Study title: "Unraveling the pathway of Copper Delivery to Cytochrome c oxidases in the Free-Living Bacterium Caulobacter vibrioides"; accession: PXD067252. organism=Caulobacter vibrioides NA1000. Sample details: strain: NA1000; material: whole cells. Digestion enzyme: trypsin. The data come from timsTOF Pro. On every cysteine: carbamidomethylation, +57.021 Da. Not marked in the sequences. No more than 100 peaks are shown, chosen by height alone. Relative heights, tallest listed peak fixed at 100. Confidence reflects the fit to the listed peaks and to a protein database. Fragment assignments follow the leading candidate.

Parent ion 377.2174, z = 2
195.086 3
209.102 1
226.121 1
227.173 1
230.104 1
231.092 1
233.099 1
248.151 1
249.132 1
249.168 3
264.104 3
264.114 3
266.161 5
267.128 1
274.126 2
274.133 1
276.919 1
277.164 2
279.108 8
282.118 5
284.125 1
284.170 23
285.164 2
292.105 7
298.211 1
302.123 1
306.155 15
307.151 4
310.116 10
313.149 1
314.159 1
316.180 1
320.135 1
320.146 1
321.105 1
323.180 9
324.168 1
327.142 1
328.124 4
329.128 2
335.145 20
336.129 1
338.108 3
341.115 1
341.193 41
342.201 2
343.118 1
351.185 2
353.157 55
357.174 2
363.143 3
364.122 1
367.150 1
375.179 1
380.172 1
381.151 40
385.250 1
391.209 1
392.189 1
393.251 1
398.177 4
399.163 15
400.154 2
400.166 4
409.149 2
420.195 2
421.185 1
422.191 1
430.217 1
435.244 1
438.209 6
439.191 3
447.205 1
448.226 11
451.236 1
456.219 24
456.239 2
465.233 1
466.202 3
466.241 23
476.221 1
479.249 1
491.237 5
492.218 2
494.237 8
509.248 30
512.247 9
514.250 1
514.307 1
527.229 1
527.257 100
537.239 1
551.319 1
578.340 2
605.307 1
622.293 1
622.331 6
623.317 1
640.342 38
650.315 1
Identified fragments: int. GH (195.086), b2 (227.173), y2-H2O (266.161), y2 (284.170), b3 (298.211), int. DGH (310.116), y3-H2O (323.180), y3-NH3 (324.168), y3 (341.193), int. IADG (357.174), int. ADGH (381.151), y4-H2O (438.209), y4-NH3 (439.191), y4 (456.219), y5-H2O (509.248), y5 (527.257), y6-H2O (622.331), y6-NH3 (623.317), y6 (640.342)
Match: LIADGHK
Estimated confidence: very high, 99%
Mods: none
Chemical formula: C33H56N10O10
Calculated mass: 752.4181 Da
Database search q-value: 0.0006
Protein match: Acetoacetyl-CoA reductase (CCNA_00545, A0A0H3C629)
Protein positions: 22-28
Species: Caulobacter vibrioides